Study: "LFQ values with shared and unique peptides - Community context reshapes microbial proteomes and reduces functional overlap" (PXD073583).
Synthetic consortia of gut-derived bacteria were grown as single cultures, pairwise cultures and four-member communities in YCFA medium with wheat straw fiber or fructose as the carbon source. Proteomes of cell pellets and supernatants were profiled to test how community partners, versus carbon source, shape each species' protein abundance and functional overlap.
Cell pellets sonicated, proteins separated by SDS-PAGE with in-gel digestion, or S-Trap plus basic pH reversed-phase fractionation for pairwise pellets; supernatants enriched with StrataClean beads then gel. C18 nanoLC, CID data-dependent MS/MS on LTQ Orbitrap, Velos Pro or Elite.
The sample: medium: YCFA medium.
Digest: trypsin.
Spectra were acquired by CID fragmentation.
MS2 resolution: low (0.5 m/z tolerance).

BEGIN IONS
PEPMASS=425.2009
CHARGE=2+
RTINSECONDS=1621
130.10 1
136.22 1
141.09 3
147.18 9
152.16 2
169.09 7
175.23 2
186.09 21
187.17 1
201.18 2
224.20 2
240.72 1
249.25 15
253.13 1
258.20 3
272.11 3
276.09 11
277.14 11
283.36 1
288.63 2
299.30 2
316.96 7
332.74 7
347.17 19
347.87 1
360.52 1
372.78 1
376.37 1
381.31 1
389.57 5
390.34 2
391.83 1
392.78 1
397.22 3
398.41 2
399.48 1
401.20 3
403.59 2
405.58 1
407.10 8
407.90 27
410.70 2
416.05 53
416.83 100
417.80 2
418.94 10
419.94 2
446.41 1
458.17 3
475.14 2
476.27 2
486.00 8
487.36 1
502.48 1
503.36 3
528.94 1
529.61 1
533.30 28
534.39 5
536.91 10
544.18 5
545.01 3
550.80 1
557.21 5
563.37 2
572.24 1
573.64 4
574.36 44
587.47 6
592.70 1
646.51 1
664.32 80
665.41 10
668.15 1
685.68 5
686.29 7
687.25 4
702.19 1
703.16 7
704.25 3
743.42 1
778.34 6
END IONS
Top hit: ANMWAEK (99%)
Mods: none
Molecular formula: C37H56N10O11S
Precursor error: +2.6 ppm
Explained intensity: 52%
Bonds covered: 6 of 6
Organism: Butyrivibrio fibrisolvens
Termini: one end was not made by the enzyme
Residues whose order the peaks leave open: none
Fragment annotation: 147.18: y1 | 169.09: b2-NH3 | 186.09: b2 | 276.09: y2 | 332.74: y5^2 | 347.17: y3 | 416.05: precursor-H2O^2 | 533.30: y4 | 534.39: y4 M+1 | 557.21: b5-NH3 | 574.36: b5 | 664.32: y5 | 665.41: y5 M+1 | 686.29: b6-NH3 | 687.25: b6-NH3 M+1 | 703.16: b6 | 704.25: b6 M+1 | 778.34: y6